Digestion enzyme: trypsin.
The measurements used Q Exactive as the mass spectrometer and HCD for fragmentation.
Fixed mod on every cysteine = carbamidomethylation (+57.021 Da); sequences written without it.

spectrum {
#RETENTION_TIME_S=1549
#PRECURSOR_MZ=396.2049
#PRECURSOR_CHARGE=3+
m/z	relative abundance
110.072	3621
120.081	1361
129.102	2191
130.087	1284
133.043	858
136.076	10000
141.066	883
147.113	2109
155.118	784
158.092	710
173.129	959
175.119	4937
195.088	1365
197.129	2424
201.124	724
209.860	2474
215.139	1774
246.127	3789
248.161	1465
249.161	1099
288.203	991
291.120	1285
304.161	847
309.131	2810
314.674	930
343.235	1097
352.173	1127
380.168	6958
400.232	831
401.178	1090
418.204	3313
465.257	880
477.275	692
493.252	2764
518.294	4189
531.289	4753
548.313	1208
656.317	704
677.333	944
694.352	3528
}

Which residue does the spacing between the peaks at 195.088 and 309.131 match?
The two peaks differ by 114.043; this matches asparagine (N), residue mass 114.043.

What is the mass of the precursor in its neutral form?
1185.593 Da. Working: subtract the proton mass 1.00728 from the m/z, then multiply by 3.

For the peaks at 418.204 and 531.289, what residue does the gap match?
Taking the difference yields 113.085, in agreement with leucine or isoleucine (L/I), residue mass 113.084.

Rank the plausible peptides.
HGNALYLNER (prob. 0.99)

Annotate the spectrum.
| m/z | ion |
|---|---|
| 175.119 | y1 |
| 304.161 | y2 |
| 418.204 | y3 |
| 531.289 | y4 |
| 694.352 | y5 |
| 195.088 | b2 |
| 309.131 | b3 |
| 380.168 | b4 |
| 493.252 | b5 |
| 656.317 | b6 |
| 158.092 | y1-NH3 |
| 401.178 | y3-NH3 |
| 291.120 | b3-H2O |
| 352.173 | a4 |
| 465.257 | a5 |
| 110.072 | imm H |
| 136.076 | imm Y |

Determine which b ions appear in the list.
b2, b3, b4, b5 and b6.